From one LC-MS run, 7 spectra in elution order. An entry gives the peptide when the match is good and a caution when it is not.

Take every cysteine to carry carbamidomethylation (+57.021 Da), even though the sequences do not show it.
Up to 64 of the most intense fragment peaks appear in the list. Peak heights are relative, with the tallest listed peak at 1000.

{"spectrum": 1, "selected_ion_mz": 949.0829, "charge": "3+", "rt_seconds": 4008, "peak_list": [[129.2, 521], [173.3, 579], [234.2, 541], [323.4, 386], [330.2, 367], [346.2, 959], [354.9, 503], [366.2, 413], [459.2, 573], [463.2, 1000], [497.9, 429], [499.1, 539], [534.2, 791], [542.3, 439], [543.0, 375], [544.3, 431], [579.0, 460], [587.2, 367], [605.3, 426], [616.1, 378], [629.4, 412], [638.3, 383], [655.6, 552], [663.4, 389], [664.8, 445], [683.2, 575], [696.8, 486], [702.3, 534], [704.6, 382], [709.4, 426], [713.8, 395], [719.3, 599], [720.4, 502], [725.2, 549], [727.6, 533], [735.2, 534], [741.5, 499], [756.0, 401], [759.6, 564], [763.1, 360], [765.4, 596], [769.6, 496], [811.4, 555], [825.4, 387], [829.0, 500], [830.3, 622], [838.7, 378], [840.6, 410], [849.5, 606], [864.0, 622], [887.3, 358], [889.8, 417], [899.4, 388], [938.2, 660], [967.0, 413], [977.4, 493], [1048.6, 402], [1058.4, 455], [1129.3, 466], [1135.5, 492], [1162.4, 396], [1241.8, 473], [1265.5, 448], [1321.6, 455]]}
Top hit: LSEEIKKGS(+79.97)GDDLDDGQEENAANDSK as its M+1 isotope
Conf.: 85%
Runners-up: none of these, probability 15%
Explained peaks: 234.2 y2, 330.2 b3, 459.2 b4, 463.2 y4, 534.2 y5, 605.3 y6, 696.8 y13++, 719.3 y7, 977.4 y9, 1162.4 y11

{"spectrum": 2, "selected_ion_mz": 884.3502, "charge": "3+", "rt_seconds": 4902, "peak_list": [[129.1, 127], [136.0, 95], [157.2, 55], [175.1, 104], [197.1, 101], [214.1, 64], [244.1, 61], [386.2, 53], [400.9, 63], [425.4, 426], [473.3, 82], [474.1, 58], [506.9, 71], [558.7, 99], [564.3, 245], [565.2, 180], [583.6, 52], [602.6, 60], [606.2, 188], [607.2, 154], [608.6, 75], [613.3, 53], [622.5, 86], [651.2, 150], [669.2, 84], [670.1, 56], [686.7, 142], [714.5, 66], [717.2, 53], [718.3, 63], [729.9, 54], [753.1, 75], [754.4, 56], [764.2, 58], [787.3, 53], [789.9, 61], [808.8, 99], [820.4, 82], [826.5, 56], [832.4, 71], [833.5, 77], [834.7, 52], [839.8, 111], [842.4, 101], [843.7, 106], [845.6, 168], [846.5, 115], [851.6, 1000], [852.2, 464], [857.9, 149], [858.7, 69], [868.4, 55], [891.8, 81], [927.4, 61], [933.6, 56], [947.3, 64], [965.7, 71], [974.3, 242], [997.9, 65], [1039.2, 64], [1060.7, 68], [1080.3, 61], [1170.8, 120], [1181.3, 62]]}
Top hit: GRGYGDFDS(+79.97)EDEDYDYGRSPNR as its M+1 isotope
Conf.: 98%
Explained peaks: 136.0 immonium Y, 157.2 y1-H2O, 175.1 y1, 197.1 b2-NH3, 214.1 b2, 386.2 y3, 425.4 y7++, 473.3 y4, 564.3 y9++, 606.2 b6, 808.8 y13++, 843.7 b14++, 851.6 precursor-H3PO4+++, 852.2 b15-H3PO4++, 868.4 b8, 891.8 y14++

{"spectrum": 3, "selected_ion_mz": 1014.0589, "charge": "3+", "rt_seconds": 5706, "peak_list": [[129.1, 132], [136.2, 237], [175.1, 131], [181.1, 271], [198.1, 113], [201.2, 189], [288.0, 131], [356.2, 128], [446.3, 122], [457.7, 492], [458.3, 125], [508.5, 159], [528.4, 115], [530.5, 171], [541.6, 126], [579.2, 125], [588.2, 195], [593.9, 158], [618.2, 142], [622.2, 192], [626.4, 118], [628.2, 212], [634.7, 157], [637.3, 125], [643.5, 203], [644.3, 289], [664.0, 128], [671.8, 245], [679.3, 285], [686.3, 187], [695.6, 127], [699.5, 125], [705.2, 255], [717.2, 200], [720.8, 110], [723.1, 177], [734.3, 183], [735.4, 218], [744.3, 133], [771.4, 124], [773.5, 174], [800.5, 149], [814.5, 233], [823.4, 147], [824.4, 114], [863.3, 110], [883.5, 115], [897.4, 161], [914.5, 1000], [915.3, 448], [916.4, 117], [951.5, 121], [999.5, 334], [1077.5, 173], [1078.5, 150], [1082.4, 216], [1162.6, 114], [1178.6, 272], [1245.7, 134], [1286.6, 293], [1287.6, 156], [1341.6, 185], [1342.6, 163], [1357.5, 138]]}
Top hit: ES(+79.97)VHNHSDGDDVDIPMDDS(+79.97)PVNEEAR as its M+1 isotope
Conf.: 60%
Runners-up: ESVHNHS(+79.97)DGDDVDIPMDDS(+79.97)PVNEEAR as its M+1 isotope, probability 20%; none of these, probability 20%
Explained peaks for the leading candidate: 175.1 y1, 588.2 b11-H3PO4++, 618.2 y5, 637.3 b11++, 671.8 y11++ or y12-H3PO4++, 686.3 b6-H3PO4, 695.6 b13-H3PO4++, 717.2 y6, 735.4 b13-H2O++, 744.3 b13++, 800.5 b15-H3PO4++, 814.5 y7, 883.5 y8-H3PO4, 914.5 b16++, 1341.6 y12-H3PO4

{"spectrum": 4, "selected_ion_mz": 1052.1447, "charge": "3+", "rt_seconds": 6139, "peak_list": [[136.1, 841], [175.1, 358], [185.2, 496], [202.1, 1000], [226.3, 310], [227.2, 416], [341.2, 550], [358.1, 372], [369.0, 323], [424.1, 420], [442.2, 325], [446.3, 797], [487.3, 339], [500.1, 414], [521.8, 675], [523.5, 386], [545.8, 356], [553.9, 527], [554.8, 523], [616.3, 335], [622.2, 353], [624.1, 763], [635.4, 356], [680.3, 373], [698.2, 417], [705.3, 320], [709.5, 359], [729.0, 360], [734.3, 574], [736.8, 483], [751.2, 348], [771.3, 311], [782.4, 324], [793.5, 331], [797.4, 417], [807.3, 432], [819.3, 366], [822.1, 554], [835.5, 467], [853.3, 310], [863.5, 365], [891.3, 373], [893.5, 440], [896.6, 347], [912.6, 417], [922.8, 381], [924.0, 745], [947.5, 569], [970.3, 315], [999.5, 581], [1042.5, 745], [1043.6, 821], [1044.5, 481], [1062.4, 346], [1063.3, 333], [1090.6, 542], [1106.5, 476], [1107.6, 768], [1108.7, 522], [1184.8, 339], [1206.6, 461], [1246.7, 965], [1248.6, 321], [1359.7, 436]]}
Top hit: SNNSPSDNNPNETVILIDS(+79.97)DKEEDASIR as its M+1 isotope
Conf.: 90%
Explained peaks: 175.1 y1, 202.1 b2, 446.3 y4, 500.1 b5, 819.3 y7, 947.5 y8, 1062.4 y9, 1246.7 y11-H3PO4, 1359.7 y12-H3PO4

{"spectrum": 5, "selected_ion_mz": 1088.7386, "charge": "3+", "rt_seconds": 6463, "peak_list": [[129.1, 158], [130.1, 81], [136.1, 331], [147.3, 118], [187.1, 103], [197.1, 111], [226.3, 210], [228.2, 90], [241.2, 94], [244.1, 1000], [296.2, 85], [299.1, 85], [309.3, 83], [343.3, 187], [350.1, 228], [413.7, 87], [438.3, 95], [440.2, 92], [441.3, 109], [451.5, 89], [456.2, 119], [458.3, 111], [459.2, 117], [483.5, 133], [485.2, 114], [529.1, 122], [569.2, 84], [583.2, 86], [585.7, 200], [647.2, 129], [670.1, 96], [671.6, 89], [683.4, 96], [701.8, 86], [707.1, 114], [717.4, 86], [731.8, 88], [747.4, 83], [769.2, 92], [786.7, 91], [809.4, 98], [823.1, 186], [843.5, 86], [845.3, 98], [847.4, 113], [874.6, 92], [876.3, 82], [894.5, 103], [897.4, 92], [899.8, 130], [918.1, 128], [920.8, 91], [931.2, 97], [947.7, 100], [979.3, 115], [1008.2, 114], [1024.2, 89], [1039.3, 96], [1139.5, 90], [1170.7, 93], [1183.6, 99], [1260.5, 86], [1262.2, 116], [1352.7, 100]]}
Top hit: GEYY(+79.97)NQDNNDGLEEDES(+79.97)ESEQEADVPK as its M+1 isotope
Conf.: 35%
Runners-up: GEYY(+79.97)NQDNNDGLEEDESES(+79.97)EQEADVPK as its M+1 isotope, probability 25%; GEYYNQDNNDGLEEDES(+79.97)ES(+79.97)EQEADVPK as its M+1 isotope, probability 20%; GEY(+79.97)YNQDNNDGLEEDES(+79.97)ESEQEADVPK as its M+1 isotope, probability 5%; none of these, probability 15%
Explained peaks for the leading candidate: 129.1 y1-H2O, 136.1 immonium Y, 147.3 y1, 187.1 b2, 244.1 y2, 343.3 y3, 350.1 b3, 440.2 y4-H2O, 441.3 y4-NH3, 458.3 y4, 529.1 y5, 707.1 b5, 897.4 y8-H2O

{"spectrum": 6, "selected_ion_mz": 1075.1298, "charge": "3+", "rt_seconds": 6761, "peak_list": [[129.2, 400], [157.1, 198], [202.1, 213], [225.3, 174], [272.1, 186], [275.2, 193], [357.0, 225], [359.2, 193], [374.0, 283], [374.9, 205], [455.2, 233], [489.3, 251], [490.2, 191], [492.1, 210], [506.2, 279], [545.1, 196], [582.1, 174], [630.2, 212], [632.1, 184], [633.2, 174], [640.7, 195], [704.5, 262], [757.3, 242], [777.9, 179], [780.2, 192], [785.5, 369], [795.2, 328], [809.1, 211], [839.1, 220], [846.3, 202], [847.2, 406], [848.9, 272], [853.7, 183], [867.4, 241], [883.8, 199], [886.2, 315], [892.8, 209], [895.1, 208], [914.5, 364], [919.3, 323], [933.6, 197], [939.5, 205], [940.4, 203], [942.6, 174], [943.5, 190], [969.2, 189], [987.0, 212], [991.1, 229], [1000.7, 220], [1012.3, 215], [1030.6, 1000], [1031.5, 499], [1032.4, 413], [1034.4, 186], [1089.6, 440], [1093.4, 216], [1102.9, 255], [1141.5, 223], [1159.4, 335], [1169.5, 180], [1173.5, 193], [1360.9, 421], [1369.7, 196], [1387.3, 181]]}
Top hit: NSGDDTSMLFQDDES(+79.97)DQKVPWEEDVKK as its M+1 isotope
Conf.: 60%
Runners-up: N(+0.98)SGDDTSMLFQDDES(+79.97)DQKVPWEEDVKK, probability 10%; NSGDDTS(+79.97)MLFQDDESDQKVPWEEDVKK as its M+1 isotope, probability 10%; NSGDDT(+79.97)SMLFQDDESDQKVPWEEDVKK as its M+1 isotope, probability 5%; none of these, probability 15%
Explained peaks for the leading candidate: 129.2 y1-H2O, 202.1 b2, 275.2 y2, 489.3 y4, 785.5 y13-H3PO4++, 919.3 b16++, 933.6 y7, 1030.6 y8, 1031.5 y8 isotope, 1159.4 y19-H3PO4++

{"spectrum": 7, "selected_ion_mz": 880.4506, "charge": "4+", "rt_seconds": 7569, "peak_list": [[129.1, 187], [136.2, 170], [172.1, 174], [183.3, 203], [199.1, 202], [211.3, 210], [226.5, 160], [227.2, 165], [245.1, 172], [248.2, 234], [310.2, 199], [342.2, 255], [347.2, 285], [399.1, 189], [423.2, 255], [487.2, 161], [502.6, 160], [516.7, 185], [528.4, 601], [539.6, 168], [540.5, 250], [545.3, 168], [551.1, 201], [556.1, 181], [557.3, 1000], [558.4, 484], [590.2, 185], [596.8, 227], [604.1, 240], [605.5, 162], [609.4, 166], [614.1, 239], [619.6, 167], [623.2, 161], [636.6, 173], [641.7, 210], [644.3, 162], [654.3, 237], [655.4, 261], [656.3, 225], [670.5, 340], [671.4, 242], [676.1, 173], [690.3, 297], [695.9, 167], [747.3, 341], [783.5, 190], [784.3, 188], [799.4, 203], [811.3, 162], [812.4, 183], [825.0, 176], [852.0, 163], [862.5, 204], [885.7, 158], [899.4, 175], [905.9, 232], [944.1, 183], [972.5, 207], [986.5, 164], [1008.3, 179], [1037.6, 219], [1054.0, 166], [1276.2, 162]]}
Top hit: TSHKMS(+79.97)PTSSIIGIPEDGELSGNQSTILPIVTK as its M+1 isotope
Conf.: 50%
Runners-up: T(+79.97)SHKMSPTSSIIGIPEDGELSGNQSTILPIVTK as its M+1 isotope, probability 10%; TS(+79.97)HKMSPTSSIIGIPEDGELSGNQSTILPIVTK as its M+1 isotope, probability 10%; TSHKMSPTS(+79.97)SIIGIPEDGELSGNQSTILPIVTK as its M+1 isotope, probability 10%; none of these, probability 20%
Explained peaks for the leading candidate: 129.1 y1-H2O, 248.2 y2, 347.2 y3, 557.3 y5, 558.4 y5 isotope, 654.3 b6-H3PO4, 655.4 b13-H3PO4++, 670.5 y6, 676.1 b12++, 783.5 y7, 825.0 b16-H3PO4++, 1037.6 b9

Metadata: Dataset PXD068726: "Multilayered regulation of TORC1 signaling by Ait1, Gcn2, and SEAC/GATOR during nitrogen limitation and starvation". This one is from Saccharomyces cerevisiae. Proteins reduced/alkylated (TCEP, iodoacetamide), digested with LysC then trypsin, C18 desalted, phosphopeptides enriched with Ti(IV)-IMAC (flow-through kept for total protein); label-free LC-MS/MS on Orbitrap Fusion Lumos. Enzyme: trypsin. Instrument used: Orbitrap Fusion Lumos. Fragment tolerance: 0.5 m/z.